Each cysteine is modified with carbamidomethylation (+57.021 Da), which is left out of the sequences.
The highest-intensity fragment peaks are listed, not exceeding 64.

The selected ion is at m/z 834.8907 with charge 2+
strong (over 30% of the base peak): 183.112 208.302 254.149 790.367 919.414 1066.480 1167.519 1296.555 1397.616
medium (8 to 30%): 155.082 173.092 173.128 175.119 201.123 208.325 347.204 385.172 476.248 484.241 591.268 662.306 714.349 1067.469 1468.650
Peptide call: VTATETFEQADEATR (very high)
Modified residues: none
Calculated monoisotopic mass: 1667.7639 Da
Mass error: +1.8 ppm
Matched intensity: 86%
Bonds covered: 12 of 14
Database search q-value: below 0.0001
Precursor neutral mass: 1667.767 Da
Fragment matches:
175.12  y1 +R
347.20  y3 +AT
476.25  y4 +E
591.27  y5 +D
662.31  y6 +A
790.37  y7 +Q
919.41  y8 +E
1066.48  y9 +F
1167.52  y10 +T
1296.56  y11 +E
1397.62  y12 +T
1468.65  y13 +A
201.12  b2 +VT
183.11  b2-H2O
254.15  b3-H2O
484.24  b5-H2O
173.13  a2
155.08  internal-TA-H2O
173.09  internal-TA

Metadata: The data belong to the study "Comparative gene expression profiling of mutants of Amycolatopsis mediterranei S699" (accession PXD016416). The analysed material came from Amycolatopsis mediterranei S699. Conditions of this sample: material: cells. The proteins underwent trypsin digestion. The peptides were measured on Q Exactive.